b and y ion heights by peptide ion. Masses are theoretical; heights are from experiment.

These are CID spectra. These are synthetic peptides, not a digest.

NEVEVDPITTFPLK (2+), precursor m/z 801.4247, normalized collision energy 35
244.0928:11 <b2+>
343.1612:28 <b3+>
357.2496:24 <y3+>
410.2524:1 <y7++>
458.7787:3 <y8++>
472.2038:31 <b4+>
504.3181:17 <y4+>
516.2922:1 <y9++>
565.8264:1 <y10++>
571.2722:26 <b5+>
605.3657:11 <y5+>
630.3477:3 <y11++>
679.8820:18 <y12++>
686.2991:29 <b6+>
706.4134:18 <y6+>
744.4033:28 <y13++>
783.3519:33 <b7+>
819.4974:3 <y7+>
896.4360:14 <b8+>
916.5502:68 <y8+>
997.4836:7 <b9+>
1031.5771:100 <y9+>
1098.5314:14 <b10+>
1130.6456:56 <y10+>
1245.5997:25 <b11+>
1259.6882:72 <y11+>
1342.6525:4 <b12+>
1358.7566:33 <y12+>
1455.7366:8 <b13+>

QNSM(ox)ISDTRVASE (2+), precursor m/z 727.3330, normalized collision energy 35
235.0925:20 <y2+>
243.1088:5 <b2+>
306.1296:7 <y3+>
405.1980:7 <y4+>
477.1762:5 <b4+>
525.2377:2 <b9++>
561.2991:24 <y5+>
562.7662:2 <y10++>
574.7719:12 <b10++>
590.2603:15 <b5+>
606.2823:7 <y11++>
610.2904:51 <b11++>
653.8065:37 <b12++>
662.3468:73 <y6+>
663.3037:27 <y12++>
677.2923:5 <b6+>
777.3737:29 <y7+>
792.3193:24 <b7+>
864.4058:100 <y8+>
893.3669:2 <b8+>
977.4898:32 <y9+>
1049.4680:12 <b9+>
1124.5253:7 <y10+>
1148.5365:12 <b10+>
1211.5573:24 <y11+>
1219.5736:12 <b11+>

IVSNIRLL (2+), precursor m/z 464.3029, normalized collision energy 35
213.1598:28 <b2+>
245.1860:3 <y2+>
300.1918:2 <b3+>
358.2267:2 <y6++>
398.7556:6 <b7++>
401.2871:10 <y3+>
407.7609:3 <y7++>
414.2347:2 <b4+>
514.3712:3 <y4+>
527.3188:4 <b5+>
628.4141:5 <y5+>
683.4199:7 <b6+>
715.4461:100 <y6+>
796.5040:3 <b7+>
814.5145:5 <y7+>

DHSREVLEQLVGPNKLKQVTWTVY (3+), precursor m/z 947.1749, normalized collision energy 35
362.6723:3 <b6++>
419.2143:6 <b7++>
483.7356:14 <b8++>
496.2263:3 <b4+>
547.7649:100 <b9++>
568.2766:8 <y4+>
569.3188:6 <y9++>
604.3069:83 <b10++>
625.2689:8 <b5+>
633.3663:3 <y10++>
653.8411:58 <b11++>
669.3243:11 <y5+>
682.3519:33 <b12++>
724.3373:19 <b6+>
730.8782:6 <b13++>
738.9141:8 <y12++>
767.4248:14 <y13++>
768.3926:6 <y6+>
787.8997:6 <b14++>
816.9590:8 <y14++>
837.4213:25 <b7+>
851.9472:19 <b15++>
873.5011:17 <y15++>
896.4512:6 <y7+>
937.5303:3 <y16++>
966.4639:36 <b8+>
972.5367:33 <b17++>
1002.0516:6 <y17++>
1024.5463:8 <y8+>
1036.5660:22 <b18++>
1086.1002:92 <b19++>
1094.5225:25 <b9+>
1108.1279:6 <y19++>
1136.6240:61 <b20++>
1137.6302:25 <y9+>
1172.6492:8 <y20++>
1207.6066:36 <b10+>
1229.6637:56 <b21++>
1265.7252:3 <y10+>
1280.1875:11 <b22++>
1306.6750:67 <b11+>
1329.7218:3 <b23++>
1363.6964:31 <b12+>
1476.8209:6 <y12+>
1533.8424:11 <y13+>

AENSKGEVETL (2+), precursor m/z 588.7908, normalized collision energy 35
201.0870:6 <b2+>
233.1496:33 <y2+>
315.1299:2 <b3+>
362.1922:14 <y3+>
402.1619:5 <b4+>
408.1983:2 <b8++>
461.2606:10 <y4+>
472.7196:10 <b9++>
488.7509:6 <y9++>
523.2435:100 <b10++>
530.2569:14 <b5+>
553.2722:2 <y10++>
647.3246:10 <y6+>
716.3210:22 <b7+>
775.4196:2 <y7+>
815.3893:47 <b8+>
862.4517:3 <y8+>
944.4319:65 <b9+>
976.4946:16 <y9+>
1045.4796:10 <b10+>

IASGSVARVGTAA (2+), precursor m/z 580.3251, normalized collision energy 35
185.1284:9 <b2+>
262.1397:9 <y3+>
272.1605:7 <b3+>
319.1612:13 <y4+>
329.1819:11 <b4+>
371.7140:6 <b8++>
372.7218:6 <y8++>
416.2140:33 <b5+>
418.2296:41 <y5+>
421.2481:7 <b9++>
444.7485:19 <y10++>
449.7589:9 <b10++>
488.2645:81 <y11++>
500.2827:48 <b11++>
515.2824:76 <b6+>
523.7831:33 <y12++>
535.8013:65 <b12++>
574.3307:44 <y6+>
645.3679:100 <y7+>
742.4206:57 <b8+>
744.4363:43 <y8+>
831.4683:24 <y9+>
841.4890:48 <b9+>
888.4897:19 <y10+>
898.5105:48 <b10+>
975.5218:61 <y11+>
999.5582:20 <b11+>
1046.5588:6 <y12+>

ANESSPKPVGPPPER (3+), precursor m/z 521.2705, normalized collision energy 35
186.0873:11 <b2+>
249.6372:4 <y4++>
298.1635:44 <y5++>
315.1299:13 <b3+>
326.6743:19 <y6++>
357.6745:3 <b7++>
401.2143:5 <y3+>
402.1619:7 <b4+>
406.2009:1 <b8++>
424.7349:10 <y8++>
455.7351:5 <b9++>
484.2458:9 <b10++>
489.1940:12 <b5+>
498.2671:41 <y4+>
532.7722:3 <b11++>
537.3087:74 <y10++>
580.8248:39 <y11++>
581.2986:27 <b12++>
595.3198:15 <y5+>
624.3408:59 <y12++>
652.3413:15 <y6+>
688.8621:100 <y13++>
714.3417:3 <b7+>
745.8835:3 <y14++>
751.4097:4 <y7+>
848.4625:4 <y8+>
910.4629:8 <b9+>
967.4843:11 <b10+>

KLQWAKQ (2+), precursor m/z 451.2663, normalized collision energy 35
147.0764:37 <y1+>
242.1863:8 <b2+>
275.1714:11 <y2+>
346.2085:10 <y3+>
370.2449:11 <b3+>
378.2318:4 <b6++>
387.2189:10 <y6++>
532.2878:31 <y4+>
556.3242:10 <b4+>
627.3613:34 <b5+>
660.3464:20 <y5+>
755.4563:100 <b6+>
773.4304:38 <y6+>

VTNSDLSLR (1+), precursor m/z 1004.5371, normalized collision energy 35
288.2030:1 <y2+>
375.2350:4 <y3+>
402.1983:2 <b4+>
488.3191:100 <y4+>
517.2253:6 <b5+>
603.3461:4 <y5+>
630.3093:4 <b6+>
690.3781:5 <y6+>
717.3414:2 <b7+>
804.4210:4 <y7+>
830.4254:2 <b8+>
905.4687:3 <y8+>

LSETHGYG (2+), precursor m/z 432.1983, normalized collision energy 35
201.1234:35 <b2+>
239.1026:4 <y2+>
296.1241:3 <y3+>
313.1506:1 <b6++>
330.1660:5 <b3+>
332.1403:2 <y6++>
375.6563:3 <y7++>
394.6823:37 <b7++>
534.2307:21 <y5+>
568.2725:8 <b5+>
625.2940:4 <b6+>
663.2733:100 <y6+>
750.3053:68 <y7+>
788.3574:4 <b7+>

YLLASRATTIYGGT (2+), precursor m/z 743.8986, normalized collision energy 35
397.1718:9 <y4+>
510.2558:3 <y5+>
545.8164:2 <b10++>
605.8250:3 <y12++>
611.3035:6 <y6+>
627.3481:14 <b11++>
655.8588:3 <b12++>
662.3670:2 <y13++>
684.3695:100 <b13++>
704.4090:3 <b6+>
712.3512:10 <y7+>
775.4461:2 <b7+>
876.4938:7 <b8+>
939.4894:1 <y9+>
977.5414:6 <b9+>
1026.5215:1 <y10+>
1090.6255:30 <b10+>
1097.5586:2 <y11+>
1210.6426:1 <y12+>
1253.6888:7 <b11+>

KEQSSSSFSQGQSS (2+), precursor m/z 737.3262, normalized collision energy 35
321.1405:4 <y3+>
378.1619:10 <y4+>
386.2034:16 <b3+>
473.2354:12 <b4+>
506.2205:26 <y5+>
548.7489:5 <b10++>
560.2675:18 <b5+>
577.2596:10 <b11++>
593.2526:75 <y6+>
641.2889:64 <b12++>
647.2995:32 <b6+>
684.8049:84 <b13++>
827.3530:21 <y8+>
881.4000:100 <b8+>
914.3850:19 <y9+>
968.4319:43 <b9+>
1001.4171:15 <y10+>
1088.4491:10 <y11+>
1096.4906:74 <b10+>
1153.5120:26 <b11+>
1216.5077:7 <y12+>
1281.5706:24 <b12+>

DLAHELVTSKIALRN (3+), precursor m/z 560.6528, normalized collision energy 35
201.6266:24 <y3++>
229.1183:22 <b2+>
289.1619:4 <y2+>
293.6872:6 <y5++>
300.1554:6 <b3+>
340.1741:2 <b6++>
357.7347:6 <y6++>
389.7083:6 <b7++>
401.2507:6 <y7++>
402.2459:22 <y3+>
437.2143:10 <b4+>
440.2322:6 <b8++>
451.7745:20 <y8++>
473.2831:84 <y4+>
483.7482:4 <b9++>
501.3087:10 <y9++>
547.7957:14 <b10++>
566.2569:8 <b5+>
586.3671:100 <y5+>
604.3377:22 <b11++>
622.3721:31 <y11++>
639.8563:8 <b12++>
679.3409:20 <b6+>
690.9016:43 <y12++>
696.3983:8 <b13++>
714.4621:14 <y6+>
726.4201:75 <y13++>
774.4489:41 <b14++>
778.4094:25 <b7+>
782.9621:4 <y14++>
801.4941:8 <y7+>
879.4570:12 <b8+>
902.5418:8 <y8+>
966.4891:6 <b9+>
1001.6102:2 <y9+>
1094.5841:4 <b10+>
1114.6942:2 <y10+>